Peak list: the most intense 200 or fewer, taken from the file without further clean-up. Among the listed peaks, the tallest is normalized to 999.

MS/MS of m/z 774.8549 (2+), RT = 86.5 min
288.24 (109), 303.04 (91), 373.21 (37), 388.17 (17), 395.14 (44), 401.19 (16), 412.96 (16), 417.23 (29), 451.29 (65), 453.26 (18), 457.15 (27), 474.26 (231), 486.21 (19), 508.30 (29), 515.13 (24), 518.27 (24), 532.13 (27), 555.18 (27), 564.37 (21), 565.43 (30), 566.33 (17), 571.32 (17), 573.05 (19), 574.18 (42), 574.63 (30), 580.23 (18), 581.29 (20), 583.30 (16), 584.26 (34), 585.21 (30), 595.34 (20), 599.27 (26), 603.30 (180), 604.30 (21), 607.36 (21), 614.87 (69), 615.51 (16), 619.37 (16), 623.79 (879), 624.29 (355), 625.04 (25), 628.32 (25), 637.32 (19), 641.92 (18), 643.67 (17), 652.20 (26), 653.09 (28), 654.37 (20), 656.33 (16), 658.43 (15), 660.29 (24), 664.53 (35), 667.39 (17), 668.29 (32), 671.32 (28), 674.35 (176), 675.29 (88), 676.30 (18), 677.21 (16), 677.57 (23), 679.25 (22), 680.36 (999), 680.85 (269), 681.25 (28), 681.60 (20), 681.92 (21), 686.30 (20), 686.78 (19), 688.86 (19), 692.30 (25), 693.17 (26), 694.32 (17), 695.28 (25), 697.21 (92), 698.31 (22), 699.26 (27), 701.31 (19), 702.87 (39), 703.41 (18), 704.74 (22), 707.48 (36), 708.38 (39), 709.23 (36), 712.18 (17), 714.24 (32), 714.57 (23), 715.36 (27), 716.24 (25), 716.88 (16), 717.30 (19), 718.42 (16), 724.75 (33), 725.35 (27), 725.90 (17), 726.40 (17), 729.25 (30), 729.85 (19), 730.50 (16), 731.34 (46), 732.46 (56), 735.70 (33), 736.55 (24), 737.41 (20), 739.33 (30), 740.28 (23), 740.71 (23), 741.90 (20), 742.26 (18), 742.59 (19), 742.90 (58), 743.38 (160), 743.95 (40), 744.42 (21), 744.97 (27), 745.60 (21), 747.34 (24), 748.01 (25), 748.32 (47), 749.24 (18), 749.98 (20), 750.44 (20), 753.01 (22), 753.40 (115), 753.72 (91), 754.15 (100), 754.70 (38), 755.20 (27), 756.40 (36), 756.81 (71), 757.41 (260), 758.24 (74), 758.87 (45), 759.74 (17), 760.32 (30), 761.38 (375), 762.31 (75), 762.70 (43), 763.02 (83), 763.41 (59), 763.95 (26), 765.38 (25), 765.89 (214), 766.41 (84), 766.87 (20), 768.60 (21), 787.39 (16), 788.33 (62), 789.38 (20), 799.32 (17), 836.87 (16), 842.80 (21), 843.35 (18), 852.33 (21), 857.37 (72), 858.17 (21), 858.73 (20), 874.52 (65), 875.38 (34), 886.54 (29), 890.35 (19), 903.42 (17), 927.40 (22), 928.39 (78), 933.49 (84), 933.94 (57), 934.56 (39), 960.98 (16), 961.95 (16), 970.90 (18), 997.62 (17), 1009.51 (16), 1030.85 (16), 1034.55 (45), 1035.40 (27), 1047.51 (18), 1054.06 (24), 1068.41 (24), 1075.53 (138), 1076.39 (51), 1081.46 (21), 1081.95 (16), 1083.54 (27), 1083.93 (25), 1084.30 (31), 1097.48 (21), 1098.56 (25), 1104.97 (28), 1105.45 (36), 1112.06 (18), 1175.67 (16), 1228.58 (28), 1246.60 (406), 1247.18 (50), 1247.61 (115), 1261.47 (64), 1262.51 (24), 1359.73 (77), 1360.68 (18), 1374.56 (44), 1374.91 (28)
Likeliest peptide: [+42.0106]-M[+15.9949]LPDC[+57.0215]LSAEGELR
Reliability: confident, 99%
Mods: acetylation on the N-terminus, oxidation on M1 and carbamidomethylation on C5
Monoisotopic mass: 1547.6960 Da
Error: -0.5 ppm
Explained intensity: 45%
Protein: Mitochondrial coenzyme A diphosphatase NUDT8 (NUDT8, Q8WV74)
Location: 1-13
Order taken from the database: P3-D4
Ions assigned: y(2) = 288.24; y(3) = 417.23; y(4) = 474.26; y(5) = 603.30; y(6) = 674.35; y(7) = 761.38; y(8) = 874.52; y(9) = 1034.55; y(11) = 1246.60; y(11)²⁺ = 623.79; y(12) = 1359.73; y(12)²⁺ = 680.36; b(2) = 303.04; b(4) = 515.13; b(5) = 675.29; b(6) = 788.33; b(9) = 1075.53; b(11) = 1261.47; b(12) = 1374.56; y(7)-H2O = 743.38; y(11)-H2O = 1228.58; b(8)-H2O = 928.39; prec-H2O²⁺ = 765.89; y(5) iso1 = 604.30; b(5) iso1 = 676.30; y(7) iso1 = 762.31; b(6) iso1 = 789.38; y(9) iso1 = 1035.40; b(9) iso1 = 1076.39; b(11) iso1 = 1262.51; y(12) iso1 = 1360.68

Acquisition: The sample was sourced from Homo sapiens. Sample details: strain: Ramos; material: cells; extract: streptavidin enrichment of probe-labelled proteins (protein-directed ABPP); method: TMT multiplex, MS3, Orbitrap; multiplexed conditions: DMSO or competitors FWG-1A, FWG-1B, FWG-2A, FWG-2B (50 µM, 3 h) followed by alkyne probes FWG-3A, FWG-3B, FWG-4A, FWG-4B (10 µM, 1 h); fraction: 03. enzyme=trypsin. For these spectra the fragmentation method was CID. Low-resolution MS/MS; allow 0.5 m/z on fragment masses.